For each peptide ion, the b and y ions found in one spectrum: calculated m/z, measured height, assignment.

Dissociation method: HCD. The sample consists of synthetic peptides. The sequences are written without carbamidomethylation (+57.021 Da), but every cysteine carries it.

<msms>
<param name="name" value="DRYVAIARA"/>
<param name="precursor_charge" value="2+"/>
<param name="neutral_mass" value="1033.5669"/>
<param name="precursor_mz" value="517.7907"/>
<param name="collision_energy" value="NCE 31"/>
<productMz>246.156 272.135 317.193 430.277 460.277 473.267 501.314 534.267 600.383 605.304 718.388 763.446 789.425</productMz>
<rel>1 6 3 4 100 11 12 2 7 6 8 15 5</rel>
<ion>"y2" "b2" "y3" "y4" "y8++" "b8++" "y5" "b4" "y6" "b5" "b6" "y7" "b7"</ion>
</msms>

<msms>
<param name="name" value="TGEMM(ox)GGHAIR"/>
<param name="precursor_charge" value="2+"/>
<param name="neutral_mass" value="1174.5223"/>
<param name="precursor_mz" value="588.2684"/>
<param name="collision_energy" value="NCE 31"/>
<productMz>159.076 175.119 288.119 288.203 359.240 379.192 444.713 509.234 537.745 553.320 610.342 757.377 888.418</productMz>
<rel>21 100 32 7 10 10 24 13 12 7 45 22 9</rel>
<ion>"b2" "y1" "b3" "y2" "y3" "y7++" "y8++" "y9++" "y10++" "y5" "y6" "y7" "y8"</ion>
</msms>

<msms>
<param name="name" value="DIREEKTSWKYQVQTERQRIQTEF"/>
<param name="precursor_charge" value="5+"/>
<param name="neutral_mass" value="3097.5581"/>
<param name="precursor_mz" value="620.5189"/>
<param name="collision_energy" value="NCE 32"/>
<productMz>166.086 229.118 385.219 386.203 436.727 479.577 480.243 514.262 539.294 637.319 643.305 652.010 654.339 714.036 718.368 718.862 743.047 767.902 771.400 776.729 831.932 832.426 896.455 905.456 913.463 977.511 978.500</productMz>
<rel>100 16 10 7 16 7 8 35 13 21 43 19 28 16 62 46 39 65 47 42 47 40 9 7 70 32 9</rel>
<ion>"y1" "b2" "b3" "b6++" "b7++" "b11+++" "b8++" "b4" "y8++" "y5" "b5" "y15+++" "y10++" "y16+++" "y11++" "b11++" "y17+++" "y12++" "b6" "y18+++" "y13++" "b13++" "b14++" "y21+++" "y14++" "y15++" "b23+++"</ion>
</msms>

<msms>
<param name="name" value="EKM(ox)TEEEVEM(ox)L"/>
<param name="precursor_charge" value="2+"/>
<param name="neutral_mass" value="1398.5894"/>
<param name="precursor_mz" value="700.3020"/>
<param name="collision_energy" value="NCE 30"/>
<productMz>132.102 258.145 279.137 405.180 408.180 447.181 496.716 506.228 507.248 561.237 634.755 635.271 764.313 765.333 893.356 894.376 992.424 1121.467 1268.502</productMz>
<rel>9 7 100 10 26 6 9 5 9 16 5 16 12 6 26 9 30 30 4</rel>
<ion>"y1" "b2" "y2" "b3" "y3" "b7++" "b8++" "b4" "y4" "b9++" "b10++" "b5" "b6" "y6" "b7" "y7" "b8" "b9" "b10"</ion>
</msms>

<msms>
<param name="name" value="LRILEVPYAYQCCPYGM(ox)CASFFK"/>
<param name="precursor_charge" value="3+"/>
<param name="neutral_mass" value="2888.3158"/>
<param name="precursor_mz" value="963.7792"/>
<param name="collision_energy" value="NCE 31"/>
<productMz>147.113 270.192 294.181 362.739 383.277 411.266 441.250 492.797 496.361 528.282 599.319 609.848 612.265 625.403 692.280 724.472 753.892 759.349 906.385 963.406 984.588 1055.625 1126.470 1218.688 1223.522 1346.747 1383.553 1506.777 1666.808</productMz>
<rel>19 4 21 4 4 17 13 5 4 18 9 2 16 58 7 100 5 17 5 22 30 66 7 26 41 17 6 5 2</rel>
<ion>"y1" "b2" "y2" "b6++" "b3" "b7++" "y3" "b8++" "b4" "y4" "y5" "b10++" "y10++" "b5" "y11++" "b6" "b12++" "y6" "y7" "y8" "b8" "b9" "y9" "b10" "y10" "b11" "y11" "b12" "b13"</ion>
</msms>

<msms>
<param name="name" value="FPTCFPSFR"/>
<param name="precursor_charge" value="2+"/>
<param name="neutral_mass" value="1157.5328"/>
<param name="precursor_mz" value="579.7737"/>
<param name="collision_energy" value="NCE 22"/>
<productMz>175.119 245.128 346.176 407.189 409.219 457.713 506.239 813.371 914.419 984.428 1011.472</productMz>
<rel>3 16 8 1 1 15 100 14 29 1 4</rel>
<ion>"y1" "b2" "b3" "y6++" "y3" "y7++" "y8++" "y6" "y7" "b8" "y8"</ion>
</msms>

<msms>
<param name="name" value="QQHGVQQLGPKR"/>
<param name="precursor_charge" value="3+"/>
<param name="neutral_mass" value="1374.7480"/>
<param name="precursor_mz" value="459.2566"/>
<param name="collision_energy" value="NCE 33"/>
<productMz>175.119 200.637 229.148 257.124 275.640 285.690 303.214 339.670 394.183 400.267 403.699 413.748 457.288 463.283 491.793 550.273 560.323 570.372 678.332 698.431 806.390 826.489 925.558 982.579</productMz>
<rel>22 5 14 5 5 9 3 7 1 22 1 5 100 2 16 17 37 45 9 23 4 10 3 7</rel>
<ion>"y1" "y3++" "y4++" "b2" "b5++" "y5++" "y2" "b6++" "b3" "y3" "b7++" "y7++" "y4" "y8++" "y9++" "b5" "y10++" "y5" "b6" "y6" "b7" "y7" "y8" "y9"</ion>
</msms>

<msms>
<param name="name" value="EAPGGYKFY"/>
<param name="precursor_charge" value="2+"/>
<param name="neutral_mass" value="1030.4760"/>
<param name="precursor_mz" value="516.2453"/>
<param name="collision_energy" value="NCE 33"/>
<productMz>182.081 201.087 329.150 416.205 457.245 620.308 677.329 734.351 831.404</productMz>
<rel>15 5 9 100 7 2 5 24 12</rel>
<ion>"y1" "b2" "y2" "y7++" "y3" "y4" "y5" "y6" "y7"</ion>
</msms>